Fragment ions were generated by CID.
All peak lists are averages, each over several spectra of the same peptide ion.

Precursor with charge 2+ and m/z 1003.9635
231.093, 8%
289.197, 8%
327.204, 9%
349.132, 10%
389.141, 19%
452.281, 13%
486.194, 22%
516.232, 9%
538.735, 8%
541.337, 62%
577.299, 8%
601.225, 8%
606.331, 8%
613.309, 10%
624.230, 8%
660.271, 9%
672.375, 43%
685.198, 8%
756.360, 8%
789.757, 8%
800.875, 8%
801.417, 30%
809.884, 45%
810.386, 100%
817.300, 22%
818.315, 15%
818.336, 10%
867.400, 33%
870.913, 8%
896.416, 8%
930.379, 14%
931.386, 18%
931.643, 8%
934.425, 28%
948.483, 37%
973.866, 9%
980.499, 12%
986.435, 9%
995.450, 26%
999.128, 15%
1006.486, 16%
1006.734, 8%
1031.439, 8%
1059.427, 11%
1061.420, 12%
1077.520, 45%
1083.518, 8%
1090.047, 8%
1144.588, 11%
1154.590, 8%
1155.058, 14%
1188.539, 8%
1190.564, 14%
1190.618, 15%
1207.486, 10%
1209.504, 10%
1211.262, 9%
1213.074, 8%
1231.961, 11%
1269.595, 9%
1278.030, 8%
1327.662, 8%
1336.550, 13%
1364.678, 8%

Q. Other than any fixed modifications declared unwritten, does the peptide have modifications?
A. No, there is none to report.

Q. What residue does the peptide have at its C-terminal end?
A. Arginine, R.

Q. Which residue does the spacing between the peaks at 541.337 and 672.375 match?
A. Subtraction gives 131.038, which matches the residue mass of methionine (M) (131.040).

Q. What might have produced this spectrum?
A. AAMDPDSELEFEMPGVLR [near certain, 99%]

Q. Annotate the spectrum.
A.
b4	389.141
b5	486.194
y5	541.337
b6	601.225
y6	672.375
y14-H2O^2	800.875
y7	801.417
y14^2	809.884
b8	817.300
b8 iso1	818.315
y15^2	867.400
b9	930.379
y8	948.483
parent-NH3^2	995.450
b10	1059.427
y9	1077.520
y10	1190.618

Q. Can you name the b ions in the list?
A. b4, b5, b6, b8, b9 and b10.

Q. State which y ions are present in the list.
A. y5, y6, y7, y8, y9, y10, y14 and y15.

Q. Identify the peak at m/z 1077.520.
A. That peak, m/z 1077.520, is y9: the last 9 residues (EFEMPGVLR), charge 1+.